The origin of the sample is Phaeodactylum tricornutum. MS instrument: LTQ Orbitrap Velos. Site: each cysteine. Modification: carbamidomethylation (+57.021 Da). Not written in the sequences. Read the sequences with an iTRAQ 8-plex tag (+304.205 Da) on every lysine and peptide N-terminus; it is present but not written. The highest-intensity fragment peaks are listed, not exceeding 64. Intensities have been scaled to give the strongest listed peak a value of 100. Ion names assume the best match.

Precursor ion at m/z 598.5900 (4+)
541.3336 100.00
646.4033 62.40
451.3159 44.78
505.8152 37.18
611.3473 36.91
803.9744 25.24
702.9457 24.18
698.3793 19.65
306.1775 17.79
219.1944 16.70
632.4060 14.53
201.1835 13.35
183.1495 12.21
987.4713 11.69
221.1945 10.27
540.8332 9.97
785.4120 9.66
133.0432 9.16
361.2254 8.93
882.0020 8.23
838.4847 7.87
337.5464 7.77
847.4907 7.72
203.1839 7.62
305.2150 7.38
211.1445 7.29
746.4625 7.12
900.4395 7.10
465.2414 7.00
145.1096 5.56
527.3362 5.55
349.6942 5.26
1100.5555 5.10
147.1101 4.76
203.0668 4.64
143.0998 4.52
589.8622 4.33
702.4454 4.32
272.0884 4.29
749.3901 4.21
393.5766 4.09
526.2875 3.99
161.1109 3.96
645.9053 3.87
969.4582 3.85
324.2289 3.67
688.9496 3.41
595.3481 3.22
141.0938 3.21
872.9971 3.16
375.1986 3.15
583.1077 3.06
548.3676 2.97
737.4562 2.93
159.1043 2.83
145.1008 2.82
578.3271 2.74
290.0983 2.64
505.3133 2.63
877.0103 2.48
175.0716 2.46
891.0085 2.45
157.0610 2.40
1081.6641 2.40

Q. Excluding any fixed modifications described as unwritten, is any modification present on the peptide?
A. No modifications to list.

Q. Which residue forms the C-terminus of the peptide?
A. Lysine, symbol K.

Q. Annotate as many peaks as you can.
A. 451.32 is y1+ +K, 611.35 is y2+ +C, 306.18 is y2++, 698.38 is y3+ +S, 349.69 is y3++, 785.41 is y4+ +S, 900.44 is y5+ +D, 987.47 is y6+ +S, 1100.56 is y7+ +L, 465.24 is b1+ +C, 578.33 is b2+ +L, 505.82 is b3++ +K, 1081.66 is b4+ +A, 541.33 is b4++, 589.86 is b5++ +P, 646.40 is b6++ +I, 702.95 is b7++ +L, 746.46 is b8++ +S, 803.97 is b9++ +D, 847.49 is b10++ +S, 891.01 is b11++ +S, 969.46 is y6-H2O+, 737.46 is b8-H2O++, 838.48 is b10-H2O++, 882.00 is b11-H2O++, 157.06 is internal SS-H2O, 175.07 is internal SS, 183.15 is internal PI-CO, 203.07 is internal SD, 211.14 is internal PI, 272.09 is internal SDS-H2O, 290.10 is internal SDS, 324.23 is internal PIL, 526.29 is internal PILSD, 133.04 is immonium C(cam), 305.22 is tag ion

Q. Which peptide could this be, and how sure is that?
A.
1) CLKAPILSDSSCK (0.99)

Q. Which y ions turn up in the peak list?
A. y1, y2, y3, y4, y5, y6 and y7.

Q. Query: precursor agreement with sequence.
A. The theoretical value, m/z 598.5930, yields a relative error of -5.0 ppm.

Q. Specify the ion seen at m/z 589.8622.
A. The peak at m/z 589.8622 is b5++: the first 5 residues (CLKAP), charge 2+.

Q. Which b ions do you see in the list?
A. b1, b2, b3, b4, b5, b6, b7, b8, b9, b10 and b11.